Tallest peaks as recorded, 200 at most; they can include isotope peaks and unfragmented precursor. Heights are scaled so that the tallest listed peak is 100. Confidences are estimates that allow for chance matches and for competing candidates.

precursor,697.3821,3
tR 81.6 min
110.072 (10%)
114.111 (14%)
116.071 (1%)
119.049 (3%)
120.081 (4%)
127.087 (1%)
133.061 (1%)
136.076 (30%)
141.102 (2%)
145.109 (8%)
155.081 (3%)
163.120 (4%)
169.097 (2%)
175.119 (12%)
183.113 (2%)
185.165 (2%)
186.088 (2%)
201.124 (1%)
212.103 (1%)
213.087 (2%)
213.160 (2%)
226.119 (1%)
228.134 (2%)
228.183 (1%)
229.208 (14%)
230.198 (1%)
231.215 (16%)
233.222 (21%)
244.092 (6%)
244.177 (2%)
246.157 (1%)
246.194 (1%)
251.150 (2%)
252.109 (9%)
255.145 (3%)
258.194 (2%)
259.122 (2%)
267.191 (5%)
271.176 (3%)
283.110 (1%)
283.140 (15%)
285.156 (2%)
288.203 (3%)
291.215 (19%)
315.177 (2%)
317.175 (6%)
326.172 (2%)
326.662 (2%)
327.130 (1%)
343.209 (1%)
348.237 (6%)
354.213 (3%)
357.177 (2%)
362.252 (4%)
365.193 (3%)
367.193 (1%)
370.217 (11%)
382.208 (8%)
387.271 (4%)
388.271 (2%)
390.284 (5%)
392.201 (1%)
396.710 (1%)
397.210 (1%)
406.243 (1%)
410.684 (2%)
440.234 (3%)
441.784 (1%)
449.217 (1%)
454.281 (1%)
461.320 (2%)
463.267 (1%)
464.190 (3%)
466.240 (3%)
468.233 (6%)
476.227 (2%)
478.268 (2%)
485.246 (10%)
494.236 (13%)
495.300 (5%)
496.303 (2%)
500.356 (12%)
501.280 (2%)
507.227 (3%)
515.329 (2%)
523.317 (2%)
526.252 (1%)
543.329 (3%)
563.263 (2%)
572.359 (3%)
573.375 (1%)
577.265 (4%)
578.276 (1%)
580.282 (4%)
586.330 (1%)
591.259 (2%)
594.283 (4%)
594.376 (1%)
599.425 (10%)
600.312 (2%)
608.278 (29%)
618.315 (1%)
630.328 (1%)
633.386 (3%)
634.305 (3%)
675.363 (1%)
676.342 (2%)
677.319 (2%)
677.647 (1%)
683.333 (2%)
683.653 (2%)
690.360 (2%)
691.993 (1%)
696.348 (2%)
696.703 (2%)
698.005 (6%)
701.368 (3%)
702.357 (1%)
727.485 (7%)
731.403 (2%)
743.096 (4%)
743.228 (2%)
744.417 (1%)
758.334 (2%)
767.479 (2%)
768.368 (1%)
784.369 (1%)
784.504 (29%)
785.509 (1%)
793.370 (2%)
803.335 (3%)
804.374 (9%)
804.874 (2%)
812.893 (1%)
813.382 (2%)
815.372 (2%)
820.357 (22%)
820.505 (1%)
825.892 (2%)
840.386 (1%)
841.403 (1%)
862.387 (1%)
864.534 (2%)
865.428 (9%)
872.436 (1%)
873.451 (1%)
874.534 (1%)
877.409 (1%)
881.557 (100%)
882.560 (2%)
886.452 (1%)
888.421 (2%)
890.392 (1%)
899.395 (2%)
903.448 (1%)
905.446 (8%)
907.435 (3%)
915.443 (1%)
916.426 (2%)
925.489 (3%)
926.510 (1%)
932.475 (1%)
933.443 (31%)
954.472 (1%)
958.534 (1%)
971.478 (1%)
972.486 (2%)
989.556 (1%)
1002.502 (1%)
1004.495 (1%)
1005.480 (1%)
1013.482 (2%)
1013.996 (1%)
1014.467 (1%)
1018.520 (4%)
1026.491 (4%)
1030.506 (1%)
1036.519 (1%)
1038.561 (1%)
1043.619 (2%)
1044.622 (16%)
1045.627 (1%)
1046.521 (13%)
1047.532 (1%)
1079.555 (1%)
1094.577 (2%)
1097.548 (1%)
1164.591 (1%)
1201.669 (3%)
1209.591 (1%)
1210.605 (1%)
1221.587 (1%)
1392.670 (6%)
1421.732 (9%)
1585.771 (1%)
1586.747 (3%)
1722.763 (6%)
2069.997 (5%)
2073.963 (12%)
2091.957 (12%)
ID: DQIHNPDLIYPGQVLVLR
Posterior probability: 99%
Other possibilities: -
PTMs: none
Calculated mass: 2089.1320 Da
Precursor error: -3.6 ppm
Intensity explained: 53%
Fragment annotation: 110.072 imm(H), 114.111 reporter, 127.087 int PG-CO, 136.076 imm(Y), 155.081 int PG, 175.119 y1, 185.165 int VL-CO, 186.088 int GQ, 212.103 int NP, 213.087 int PD, 213.160 int VL, 228.134 int QV, 244.092 b2, 251.150 int IH, 252.109 int HN, 271.176 y2-NH3, 283.140 int PGQ, 285.156 int GQV, 288.203 y2, 326.172 int PDL, 327.130 int NPD, 357.177 b3, 365.193 int IHN, 382.208 int PGQV, 387.271 y3, 388.271 y3 M+1, 410.684 b7^2+, 464.190 int HNPD, 466.240 a4, 476.227 b4-H2O, 494.236 b4, 500.356 y4, 580.282 a5, 599.425 y5, 608.278 b5, 727.485 y6, 767.479 y7-NH3, 784.504 y7, 785.509 y7 M+1, 803.335 b7-NH3, 820.357 b7, 864.534 y8-NH3, 881.557 y8, 882.560 y8 M+1, 905.446 a8, 933.443 b8, 1044.622 y9, 1045.627 y9 M+1, 1046.521 b9, 1047.532 b9 M+1, 1209.591 b10, 1210.605 b10 M+1

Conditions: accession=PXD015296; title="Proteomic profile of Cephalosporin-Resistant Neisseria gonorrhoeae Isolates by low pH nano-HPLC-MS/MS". The sample was taken from Neisseria gonorrhoeae. Recorded for this sample: material: cells; medium: GC agar; time: 20 h growth; extract: whole-cell lysate, tryptic peptides; itraq channels: reference strain ATCC 49226 (114) and three cephalosporin-resistant clinical isolates (115, 116, 117). Digestion enzyme: trypsin. Spectra from Q Exactive.